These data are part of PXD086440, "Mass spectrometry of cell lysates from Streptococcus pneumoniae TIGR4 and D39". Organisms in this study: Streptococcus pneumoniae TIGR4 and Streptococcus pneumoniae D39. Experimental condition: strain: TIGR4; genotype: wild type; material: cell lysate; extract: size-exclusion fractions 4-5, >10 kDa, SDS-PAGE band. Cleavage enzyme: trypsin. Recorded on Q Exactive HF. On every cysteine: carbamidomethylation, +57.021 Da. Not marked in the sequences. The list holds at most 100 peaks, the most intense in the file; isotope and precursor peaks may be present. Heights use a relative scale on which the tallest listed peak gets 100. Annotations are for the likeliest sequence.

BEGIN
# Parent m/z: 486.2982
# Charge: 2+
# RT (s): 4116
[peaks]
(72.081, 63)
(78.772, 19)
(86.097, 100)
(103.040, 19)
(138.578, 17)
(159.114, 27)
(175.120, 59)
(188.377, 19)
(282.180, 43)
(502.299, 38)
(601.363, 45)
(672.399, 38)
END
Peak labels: y1 175.120; y4 502.299; y5 601.363; y6 672.399; b3-H2O 282.180; a2 159.114; immonium V 72.081; immonium L/I 86.097
Putative peptide: VSLAVLVDR - almost certain
Modified residues: none
Theoretical neutral mass: 970.5811 Da
Precursor mass error: +0.7 ppm
Intensity explained: 85%
Bonds covered: 4 of 8
Measured neutral mass: 970.582 Da
Residues whose order the peaks leave open: V1-L3, L6-D8